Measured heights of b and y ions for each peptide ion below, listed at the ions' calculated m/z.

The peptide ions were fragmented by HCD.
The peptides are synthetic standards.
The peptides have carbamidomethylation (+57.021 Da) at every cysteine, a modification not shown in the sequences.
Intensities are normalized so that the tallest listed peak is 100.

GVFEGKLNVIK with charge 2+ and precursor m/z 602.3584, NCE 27
BEGIN PEAKS
ion 147.113: 21 y1;
ion 157.097: 8 b2;
ion 260.197: 12 y2;
ion 304.166: 14 b3;
ion 359.265: 2 y3;
ion 386.258: 3 y7^2;
ion 423.229: 3 b8^2;
ion 433.208: 5 b4;
ion 450.779: 8 y8^2;
ion 472.764: 2 b9^2;
ion 473.308: 6 y4;
ion 490.230: 2 b5;
ion 524.313: 100 y9^2;
ion 529.306: 2 b10^2;
ion 573.848: 6 y10^2;
ion 586.392: 11 y5;
ion 618.325: 3 b6;
ion 714.487: 6 y6;
ion 731.409: 5 b7;
ion 771.509: 48 y7;
ion 845.452: 9 b8;
ion 900.551: 31 y8;
ion 944.520: 32 b9;
ion 1047.620: 37 y9;
ion 1057.604: 16 b10
END PEAKS

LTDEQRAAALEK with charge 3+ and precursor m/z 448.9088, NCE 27
BEGIN PEAKS
ion 147.113: 6 y1;
ion 215.139: 7 b2;
ion 276.155: 4 y2;
ion 389.239: 2 y3;
ion 443.759: 9 y8^2;
ion 460.277: 2 y4;
ion 508.280: 12 y9^2;
ion 565.794: 72 y10^2;
ion 616.318: 100 y11^2;
ion 956.480: 4 b9
END PEAKS

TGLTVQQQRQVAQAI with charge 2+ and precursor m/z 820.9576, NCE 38
BEGIN PEAKS
ion 132.102: 56 y1;
ion 159.076: 53 b2;
ion 203.139: 29 y2;
ion 272.160: 100 b3;
ion 331.198: 11 y3;
ion 373.208: 73 b4;
ion 402.235: 2 y4;
ion 472.277: 16 b5;
ion 506.780: 18 b9^2;
ion 570.810: 23 b10^2;
ion 620.344: 6 b11^2;
ion 655.862: 3 b12^2;
ion 728.394: 11 b7;
ion 785.463: 35 y7;
ion 856.452: 16 b8;
ion 913.521: 37 y8;
ion 1012.553: 32 b9;
ion 1041.580: 53 y9;
ion 1140.612: 31 b10;
ion 1169.639: 95 y10;
ion 1239.680: 27 b11;
ion 1268.707: 40 y11;
ion 1310.718: 37 b12;
ion 1369.755: 21 y12;
ion 1438.776: 3 b13
END PEAKS

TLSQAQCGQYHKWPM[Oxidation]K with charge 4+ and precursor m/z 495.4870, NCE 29
BEGIN PEAKS
ion 147.113: 16 y1;
ion 215.139: 48 b2;
ion 294.148: 5 y2;
ion 302.171: 5 b3;
ion 353.191: 2 y5^2;
ion 391.201: 39 y3;
ion 430.230: 23 b4;
ion 450.874: 9 y10^3;
ion 501.267: 20 b5;
ion 503.252: 9 y7^2;
ion 517.240: 2 y12^3;
ion 567.282: 5 y8^2;
ion 577.280: 18 y4;
ion 588.936: 7 y14^3;
ion 595.792: 55 y9^2;
ion 629.325: 7 b6;
ion 675.808: 100 y10^2;
ion 705.375: 11 y5;
ion 739.837: 16 y11^2;
ion 775.356: 55 y12^2;
ion 842.434: 7 y6;
ion 1005.497: 7 y7
END PEAKS

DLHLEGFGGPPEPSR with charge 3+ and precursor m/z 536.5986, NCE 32
BEGIN PEAKS
ion 175.119: 3 y1;
ion 180.106: 1 y3^2;
ion 293.153: 10 y5^2;
ion 341.680: 49 y6^2;
ion 359.204: 23 y3;
ion 366.177: 17 b3;
ion 435.211: 2 b8^2;
ion 479.261: 8 b4;
ion 488.246: 5 y4;
ion 585.299: 100 y5;
ion 608.304: 8 b5;
ion 665.325: 12 b6;
ion 682.352: 14 y6;
ion 739.373: 3 y7;
ion 796.395: 5 y8;
ion 812.394: 6 b7;
ion 869.415: 4 b8;
ion 926.437: 28 b9
END PEAKS

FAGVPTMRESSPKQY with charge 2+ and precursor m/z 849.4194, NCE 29
BEGIN PEAKS
ion 182.081: 3 y1;
ion 219.113: 25 b2;
ion 276.134: 78 b3;
ion 310.140: 10 y2;
ion 375.203: 14 b4;
ion 535.287: 17 y4;
ion 563.271: 4 y9^2;
ion 662.322: 30 y11^2;
ion 758.882: 43 b14^2;
ion 1125.536: 5 y9;
ion 1163.551: 26 b11;
ion 1323.636: 100 y11;
ion 1388.699: 18 b13
END PEAKS

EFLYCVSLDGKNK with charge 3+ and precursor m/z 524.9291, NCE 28
BEGIN PEAKS
ion 147.113: 2 y1;
ion 223.640: 2 y4^2;
ion 261.156: 3 y2;
ion 277.118: 6 b2;
ion 337.695: 2 y6^2;
ion 381.211: 9 y7^2;
ion 390.202: 1 b3;
ion 430.745: 10 y8^2;
ion 446.272: 7 y4;
ion 510.761: 68 y9^2;
ion 561.299: 11 y5;
ion 592.292: 100 y10^2;
ion 648.834: 38 y11^2;
ion 674.383: 7 y6;
ion 722.369: 3 y12^2;
ion 761.415: 27 y7;
ion 860.484: 15 y8;
ion 1020.514: 6 y9
END PEAKS

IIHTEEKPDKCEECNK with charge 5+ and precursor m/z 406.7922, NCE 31
BEGIN PEAKS
ion 131.081: 3 y2^2;
ion 147.113: 24 y1;
ion 182.621: 1 b3^2;
ion 261.156: 14 y2;
ion 364.234: 6 b3;
ion 393.830: 17 y9^3;
ion 421.186: 28 y3;
ion 436.529: 2 y10^3;
ion 484.202: 17 y7^2;
ion 522.557: 2 y12^3;
ion 541.716: 13 y8^2;
ion 550.229: 23 y4;
ion 556.240: 11 y13^3;
ion 590.242: 100 y9^2;
ion 601.926: 27 y14^3;
ion 654.290: 6 y10^2;
ion 679.272: 16 y5;
ion 718.811: 5 y11^2;
ion 783.332: 7 y12^2;
ion 833.856: 6 y13^2;
ion 839.302: 22 y6;
ion 967.397: 8 y7;
ion 1082.424: 9 y8;
ion 1179.477: 10 y9
END PEAKS

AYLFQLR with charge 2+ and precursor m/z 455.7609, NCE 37
BEGIN PEAKS
ion 175.119: 40 y1;
ion 235.108: 42 b2;
ion 288.203: 13 y2;
ion 348.192: 2 b3;
ion 416.262: 31 y3;
ion 563.330: 100 y4;
ion 676.414: 100 y5;
ion 839.477: 6 y6
END PEAKS

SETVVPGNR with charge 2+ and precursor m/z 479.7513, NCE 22
BEGIN PEAKS
ion 217.082: 26 b2;
ion 271.656: 2 y5^2;
ion 318.130: 15 b3;
ion 346.183: 1 y3;
ion 371.714: 9 y7^2;
ion 417.198: 19 b4;
ion 443.236: 100 y4;
ion 516.266: 14 b5;
ion 542.305: 43 y5;
ion 641.373: 16 y6;
ion 742.421: 28 y7
END PEAKS

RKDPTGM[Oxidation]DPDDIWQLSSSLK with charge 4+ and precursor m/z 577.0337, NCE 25
BEGIN PEAKS
ion 381.721: 3 y7^2;
ion 415.512: 1 b11^3;
ion 434.261: 4 y4;
ion 459.211: 5 b8^2;
ion 474.761: 12 y8^2;
ion 515.233: 6 b13^3;
ion 521.293: 21 y5;
ion 565.251: 3 b10^2;
ion 595.614: 2 b15^3;
ion 622.764: 57 b11^2;
ion 634.377: 41 y6;
ion 679.306: 100 b12^2;
ion 720.341: 1 b19^3;
ion 762.436: 29 y7;
ion 772.346: 20 b13^2;
ion 836.375: 16 b14^2;
ion 917.415: 3 b8;
ion 948.515: 11 y8
END PEAKS